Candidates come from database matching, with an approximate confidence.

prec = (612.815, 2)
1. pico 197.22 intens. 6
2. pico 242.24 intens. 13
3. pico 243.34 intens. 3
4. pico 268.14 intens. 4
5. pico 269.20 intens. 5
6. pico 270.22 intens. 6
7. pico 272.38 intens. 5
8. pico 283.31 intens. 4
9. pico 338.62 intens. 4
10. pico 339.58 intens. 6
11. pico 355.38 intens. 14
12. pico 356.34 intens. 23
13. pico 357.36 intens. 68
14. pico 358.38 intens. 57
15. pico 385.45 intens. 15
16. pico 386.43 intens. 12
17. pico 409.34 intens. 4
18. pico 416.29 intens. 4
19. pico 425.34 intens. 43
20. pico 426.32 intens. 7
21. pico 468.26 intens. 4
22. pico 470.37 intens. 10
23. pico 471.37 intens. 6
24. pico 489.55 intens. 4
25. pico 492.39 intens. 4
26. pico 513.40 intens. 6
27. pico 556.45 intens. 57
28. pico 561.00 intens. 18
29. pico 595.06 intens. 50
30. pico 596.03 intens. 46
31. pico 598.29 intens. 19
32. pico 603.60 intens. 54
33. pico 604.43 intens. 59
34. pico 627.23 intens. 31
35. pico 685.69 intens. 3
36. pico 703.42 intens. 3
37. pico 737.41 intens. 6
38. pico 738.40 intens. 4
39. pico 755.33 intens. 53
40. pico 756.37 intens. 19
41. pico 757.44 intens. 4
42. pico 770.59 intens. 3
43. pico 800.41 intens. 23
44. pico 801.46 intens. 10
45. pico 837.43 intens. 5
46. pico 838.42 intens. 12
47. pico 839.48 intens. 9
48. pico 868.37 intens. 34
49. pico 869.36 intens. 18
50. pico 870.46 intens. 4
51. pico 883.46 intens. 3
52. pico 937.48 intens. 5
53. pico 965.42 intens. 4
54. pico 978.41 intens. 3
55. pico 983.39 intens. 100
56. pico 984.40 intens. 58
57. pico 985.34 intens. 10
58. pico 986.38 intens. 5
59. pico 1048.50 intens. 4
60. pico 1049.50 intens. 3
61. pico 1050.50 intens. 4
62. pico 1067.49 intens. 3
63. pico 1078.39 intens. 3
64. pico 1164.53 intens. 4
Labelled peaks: y3 +SYR at 425.34 | y5 +SD at 627.23 | y6 +Q at 755.33 | y7 +I at 868.37 | y8 +D at 983.39 | y8^2+ at 492.39 | y9^2+ +K at 556.45 | b2 +LK at 242.24 | b3 +D at 357.36 | b4 +I at 470.37 | b5 +Q at 598.29 | b7 +SD at 800.41 | b9 +SY at 1050.50 | y6-H2O at 737.41 | y8-H2O at 965.42 | precursor-H2O^2+ at 603.60 | y3 isotope at 426.32 | y6 isotope at 756.37 | b7 isotope at 801.46 | y8 isotope at 984.40
Proposed peptide: LKDIQSDSYR
Confidence: confident
Modified residues: none
Chemical formula: C52H85N15O19
Intensity explained: 57%
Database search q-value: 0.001
Observed mass: 1223.615 Da

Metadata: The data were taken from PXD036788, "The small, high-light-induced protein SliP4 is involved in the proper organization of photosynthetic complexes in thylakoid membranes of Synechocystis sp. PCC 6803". Species sampled: Synechocystis sp. PCC 6803. Enzyme: trypsin. The data come from LTQ Orbitrap Velos. Fragments were measured at unit resolution, so match them within 0.5 m/z.